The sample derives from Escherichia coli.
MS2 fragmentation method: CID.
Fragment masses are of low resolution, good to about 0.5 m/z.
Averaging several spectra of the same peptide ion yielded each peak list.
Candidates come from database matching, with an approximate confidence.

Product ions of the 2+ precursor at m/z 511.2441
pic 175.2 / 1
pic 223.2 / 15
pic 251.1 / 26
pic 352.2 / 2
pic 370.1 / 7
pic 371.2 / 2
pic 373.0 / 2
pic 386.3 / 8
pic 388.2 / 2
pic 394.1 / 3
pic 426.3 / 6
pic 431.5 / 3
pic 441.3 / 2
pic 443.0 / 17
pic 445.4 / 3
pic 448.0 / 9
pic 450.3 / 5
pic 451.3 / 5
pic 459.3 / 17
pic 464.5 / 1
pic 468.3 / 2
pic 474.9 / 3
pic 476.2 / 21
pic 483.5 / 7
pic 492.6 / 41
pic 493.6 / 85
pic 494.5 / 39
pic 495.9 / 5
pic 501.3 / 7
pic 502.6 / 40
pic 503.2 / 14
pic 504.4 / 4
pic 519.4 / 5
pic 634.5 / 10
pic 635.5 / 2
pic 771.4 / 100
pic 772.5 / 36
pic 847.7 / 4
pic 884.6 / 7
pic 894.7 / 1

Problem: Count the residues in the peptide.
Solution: The peptide is 8 residues long.

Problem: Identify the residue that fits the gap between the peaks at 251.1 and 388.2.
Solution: The gap equals 137.1 and corresponds to histidine (H), which has a residue mass of 137.1.

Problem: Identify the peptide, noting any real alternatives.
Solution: HIHDQSER
Confidence: high
Next best: n/a

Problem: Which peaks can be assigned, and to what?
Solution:
| m/z | ion |
|---|---|
| 175.2 | y1 |
| 223.2 | a2 |
| 251.1 | b2 |
| 386.3 | y6²⁺ |
| 388.2 | b3 |
| 443.0 | y7²⁺ |
| 501.3 | y4-H2O |
| 502.6 | prec-H2O²⁺ |
| 519.4 | y4 |
| 634.5 | y5 |
| 635.5 | y5+i |
| 771.4 | y6 |
| 772.5 | y6+i |
| 847.7 | b7 |
| 884.6 | y7 |

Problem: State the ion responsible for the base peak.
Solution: m/z 771.4 is y6: the last 6 residues (HDQSER), charge 1+.

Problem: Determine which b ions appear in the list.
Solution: b2, b3 and b7.

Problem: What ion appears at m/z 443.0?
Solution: Peak m/z 443.0 -> y7²⁺: the last 7 residues (IHDQSER), charge 2+.

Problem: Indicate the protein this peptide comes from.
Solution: Spermidine N(1)-acetyltransferase (speG, P0A951), residues 51 to 58.